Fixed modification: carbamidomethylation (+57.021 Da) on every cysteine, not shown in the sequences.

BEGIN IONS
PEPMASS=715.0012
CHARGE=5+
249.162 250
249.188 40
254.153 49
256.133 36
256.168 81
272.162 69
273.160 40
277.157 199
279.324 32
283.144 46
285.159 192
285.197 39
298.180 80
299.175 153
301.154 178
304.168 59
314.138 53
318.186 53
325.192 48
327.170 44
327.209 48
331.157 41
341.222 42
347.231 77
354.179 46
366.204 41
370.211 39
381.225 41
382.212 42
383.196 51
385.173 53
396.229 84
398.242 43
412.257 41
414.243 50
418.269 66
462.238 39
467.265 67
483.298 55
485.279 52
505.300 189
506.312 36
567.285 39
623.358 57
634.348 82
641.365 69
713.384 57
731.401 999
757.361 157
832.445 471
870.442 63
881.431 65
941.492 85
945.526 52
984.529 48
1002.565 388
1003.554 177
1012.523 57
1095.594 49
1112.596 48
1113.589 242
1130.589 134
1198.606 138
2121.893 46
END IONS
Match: unassigned
Neutral mass: 3569.970 Da

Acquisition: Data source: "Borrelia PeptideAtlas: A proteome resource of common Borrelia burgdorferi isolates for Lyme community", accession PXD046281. Biological source: Borreliella burgdorferi. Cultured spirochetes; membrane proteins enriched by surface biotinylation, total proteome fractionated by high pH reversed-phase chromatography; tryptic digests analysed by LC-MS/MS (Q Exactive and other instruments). Experimental condition: strain: B31; time: stationary phase; method: Q Exactive.